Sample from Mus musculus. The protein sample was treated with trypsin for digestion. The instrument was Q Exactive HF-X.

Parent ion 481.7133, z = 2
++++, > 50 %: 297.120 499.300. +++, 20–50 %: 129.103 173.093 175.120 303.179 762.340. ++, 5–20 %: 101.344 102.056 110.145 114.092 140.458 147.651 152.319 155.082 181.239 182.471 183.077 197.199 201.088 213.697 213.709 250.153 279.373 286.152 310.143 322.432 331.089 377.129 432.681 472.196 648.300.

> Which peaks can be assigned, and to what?
102.056: a_1, 173.093: a_2, 175.120: y_1, 183.077: b_2-18, 201.088: b_2, 250.153: y_5^2, 286.152: y_3-17, 297.120: b_3-18, 303.179: y_3, 499.300: y_5, 648.300: y_6, 762.340: y_7

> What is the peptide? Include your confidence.
EANC(mmts)PVGAR
Certainty: 99%

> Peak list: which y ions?
y1, y3, y5, y6 and y7.

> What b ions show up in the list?
b2.

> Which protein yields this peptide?
Collagen alpha-6(VI) chain (Col6a6, Q8C6K9), residues 1790 to 1798.